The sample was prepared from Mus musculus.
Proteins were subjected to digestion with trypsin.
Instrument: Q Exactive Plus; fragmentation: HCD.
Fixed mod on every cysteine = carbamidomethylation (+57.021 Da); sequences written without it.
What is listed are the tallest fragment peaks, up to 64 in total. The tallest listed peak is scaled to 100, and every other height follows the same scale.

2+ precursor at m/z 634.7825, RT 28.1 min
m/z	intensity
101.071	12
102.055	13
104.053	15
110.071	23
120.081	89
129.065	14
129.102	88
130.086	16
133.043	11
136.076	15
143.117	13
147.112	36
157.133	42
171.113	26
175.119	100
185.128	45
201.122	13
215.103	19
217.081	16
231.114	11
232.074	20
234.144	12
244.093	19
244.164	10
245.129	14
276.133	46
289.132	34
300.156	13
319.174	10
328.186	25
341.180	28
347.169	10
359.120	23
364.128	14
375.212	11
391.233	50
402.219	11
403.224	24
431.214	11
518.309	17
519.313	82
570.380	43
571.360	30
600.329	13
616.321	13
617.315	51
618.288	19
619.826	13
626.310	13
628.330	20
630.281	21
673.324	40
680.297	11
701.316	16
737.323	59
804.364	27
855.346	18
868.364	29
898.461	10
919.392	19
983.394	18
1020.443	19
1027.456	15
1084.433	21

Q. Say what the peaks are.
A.
immonium Q	101.071
immonium E	102.055
immonium M	104.053
a2	157.133
y1	175.119
b2	185.128
y6-CH4SO	673.324
y5	680.297
y6	737.323
y7-CH4SO	804.364
y7	868.364
y8-CH4SO	919.392
y8	983.394
y9-CH4SO	1020.443
y9	1084.433

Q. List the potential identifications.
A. LATDMGTM(ox)QER (99%)

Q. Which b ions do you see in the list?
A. b2.

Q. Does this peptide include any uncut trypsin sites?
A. No site was missed.

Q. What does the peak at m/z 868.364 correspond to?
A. The m/z 868.364 peak is y7, meaning the last 7 residues (MGTMQER), charge 1+.

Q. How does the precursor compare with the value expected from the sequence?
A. The calculated value is m/z 634.7841, and the resulting error is -2.5 ppm.